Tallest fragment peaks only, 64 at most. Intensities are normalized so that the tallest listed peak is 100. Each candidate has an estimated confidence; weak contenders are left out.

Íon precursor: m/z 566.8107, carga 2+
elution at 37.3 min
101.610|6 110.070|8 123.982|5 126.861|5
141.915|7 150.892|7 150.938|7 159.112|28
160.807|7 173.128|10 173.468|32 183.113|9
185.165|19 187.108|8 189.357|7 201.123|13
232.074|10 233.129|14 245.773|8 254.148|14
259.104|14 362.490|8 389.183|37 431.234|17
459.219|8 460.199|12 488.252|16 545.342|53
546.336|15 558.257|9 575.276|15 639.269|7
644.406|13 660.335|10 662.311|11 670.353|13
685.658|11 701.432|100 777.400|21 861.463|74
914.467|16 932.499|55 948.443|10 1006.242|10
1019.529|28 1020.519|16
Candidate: LSAC[Carbamidomethyl]GVSALVR
Chance of being right: 0.99
Elemental formula: C47H85N15O15S
Theoretical neutral mass: 1131.6070 Da
Bonds covered: 6 of 10
From protein: Phosphotransferase (hxk1, B6K6J9)
Observed mass: 1131.607 Da
Residues the ladder does not order: S7-R11
Interpreted peaks:
545.34  y5
644.41  y6
701.43  y7
861.46  y8
431.23  y8(2+)
932.50  y9
1019.53  y10
201.12  b2
183.11  b2-18
254.15  b3-18
173.13  a2
159.11  int(VS-28)
187.11  int(VS)
232.07  int(AC[Carbamidomethyl])

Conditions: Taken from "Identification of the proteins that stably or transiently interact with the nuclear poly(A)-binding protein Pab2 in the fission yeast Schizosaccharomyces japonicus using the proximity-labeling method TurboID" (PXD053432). Taxon: Schizosaccharomyces japonicus. Sample details: material: vegetative cells; genotype: parental strain (untagged); treatment: no bait (parental control); extract: streptavidin enrichment of biotinylated proteins. Proteins were proteolysed with trypsin. Instrument: Orbitrap Fusion, HCD.